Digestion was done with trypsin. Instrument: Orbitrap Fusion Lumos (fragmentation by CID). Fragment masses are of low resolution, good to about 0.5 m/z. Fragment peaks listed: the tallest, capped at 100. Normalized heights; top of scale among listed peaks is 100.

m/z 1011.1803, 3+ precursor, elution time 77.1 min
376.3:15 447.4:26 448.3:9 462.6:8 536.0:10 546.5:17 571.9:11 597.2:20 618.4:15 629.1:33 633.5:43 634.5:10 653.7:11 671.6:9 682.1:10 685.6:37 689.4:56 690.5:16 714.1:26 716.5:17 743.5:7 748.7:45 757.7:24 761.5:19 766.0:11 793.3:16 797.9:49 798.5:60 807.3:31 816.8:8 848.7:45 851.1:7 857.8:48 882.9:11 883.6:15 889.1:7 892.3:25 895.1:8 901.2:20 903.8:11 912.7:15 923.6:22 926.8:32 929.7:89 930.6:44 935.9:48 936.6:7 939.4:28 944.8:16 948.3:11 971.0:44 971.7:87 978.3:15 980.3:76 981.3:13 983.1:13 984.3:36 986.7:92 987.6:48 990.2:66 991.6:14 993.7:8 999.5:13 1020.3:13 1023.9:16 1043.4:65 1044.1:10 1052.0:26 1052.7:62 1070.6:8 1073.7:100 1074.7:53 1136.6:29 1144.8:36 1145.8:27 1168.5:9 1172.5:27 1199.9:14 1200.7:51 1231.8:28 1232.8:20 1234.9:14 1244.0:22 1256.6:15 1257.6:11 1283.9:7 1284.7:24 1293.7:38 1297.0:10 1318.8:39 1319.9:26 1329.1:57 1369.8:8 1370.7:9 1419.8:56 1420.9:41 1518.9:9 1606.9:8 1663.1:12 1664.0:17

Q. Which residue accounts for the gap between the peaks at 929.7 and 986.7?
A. Here the gap is 57.0, a match for glycine (G) with its residue mass of 57.0.

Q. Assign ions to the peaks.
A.
- y1+ +K(+229.16), 376.3
- y2+ +A, 447.4
- y3+ +V, 546.5
- y4+ +S, 633.5
- y5+ +Q, 761.5
- y7+ +PA, 929.7
- y8+ +G, 986.7
- y9+ +S, 1073.7
- y10+ +A, 1144.8
- y11+ +S, 1231.8
- y12+ +S, 1318.8
- y13+ +T, 1419.8
- y14+ +V, 1518.9
- y16+ +GS, 1663.1
- y22++, 1172.5
- b3+ +(+229.16)-EC(+57.02)V, 618.4
- b4+ +A, 689.4
- b6+ +PH, 923.6
- b6++, 462.6
- b7+ +M(+15.99), 1070.6
- b7++, 536.0
- b9+ +AD, 1256.6
- b9++, 629.1
- b10+ +I, 1369.8
- b10++, 685.6
- b11++ +G, 714.1
- b12++ +S, 757.7
- b13++ +V, 807.3
- b14++ +T, 857.8
- b15++ +S, 901.2
- b16++ +S, 944.8
- b17++ +A, 980.3
- b18++ +S, 1023.9
- b19++ +G, 1052.0
- b25++, 1329.1
- y5-H2O+, 743.5
- y7-NH3+, 912.7
- b13-H2O++, 797.9
- b17-H2O++, 971.0
- b23-H2O++, 1234.9
- y2+ isotope, 448.3
- y4+ isotope, 634.5
- b4+ isotope, 690.5
- y7+ isotope, 930.6
- y8+ isotope, 987.6
- y9+ isotope, 1074.7
- y10+ isotope, 1145.8
- y11+ isotope, 1232.8
- b9+ isotope, 1257.6
- y12+ isotope, 1319.9
- b10+ isotope, 1370.7
- y13+ isotope, 1420.9

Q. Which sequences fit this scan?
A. (+229.16)-EC(+57.02)VAPHM(+15.99)ADIGSVTSSASGPAQSVAK(+229.16)
Confidence in the match: near certain

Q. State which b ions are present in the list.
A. b3, b4, b6, b7, b9, b10, b11, b12, b13, b14, b15, b16, b17, b18, b19 and b25.

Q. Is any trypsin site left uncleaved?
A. It has none.